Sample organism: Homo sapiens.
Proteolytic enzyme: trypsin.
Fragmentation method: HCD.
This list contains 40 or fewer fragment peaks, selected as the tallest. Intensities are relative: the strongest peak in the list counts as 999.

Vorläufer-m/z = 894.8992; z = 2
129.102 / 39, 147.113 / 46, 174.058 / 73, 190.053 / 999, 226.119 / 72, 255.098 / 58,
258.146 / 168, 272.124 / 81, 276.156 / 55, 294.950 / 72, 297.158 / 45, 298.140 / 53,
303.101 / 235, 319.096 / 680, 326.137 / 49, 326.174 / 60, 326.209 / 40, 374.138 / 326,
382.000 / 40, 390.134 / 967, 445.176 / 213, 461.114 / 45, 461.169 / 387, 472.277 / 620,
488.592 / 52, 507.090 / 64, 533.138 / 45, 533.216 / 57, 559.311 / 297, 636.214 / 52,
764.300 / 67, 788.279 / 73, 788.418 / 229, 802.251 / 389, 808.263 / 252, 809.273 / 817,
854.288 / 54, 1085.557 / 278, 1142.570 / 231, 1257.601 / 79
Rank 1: (ac)-M(ox)EAAADGPAETQSPVEK
Chance of being right: 0.99
Could also be: none close
Modified residues: acetylation on the N-terminus and oxidation on M1; Precursor error: -2.5 ppm; Explained intensity: 64%; Bond coverage: 12 of 16; Measured neutral mass: 1787.784 Da; Residues whose order the peaks leave open: P8-E10, T11-Q12, P14-V15
What each peak is: 129.10 is y1-H2O | 147.11 is y1 | 190.05 is b1 | 226.12 is int. GPA | 255.10 is b2-CH4SO | 258.15 is y2-H2O | 272.12 is int. EAA | 276.16 is y2 | 298.14 is int. PAE | 319.10 is b2 | 326.14 is b3-CH4SO | 326.17 is int. PVE | 390.13 is b3 | 461.17 is b4 | 472.28 is y4 | 559.31 is y5 | 788.42 is y7 | 1085.56 is y10 | 1142.57 is y11 | 1257.60 is y12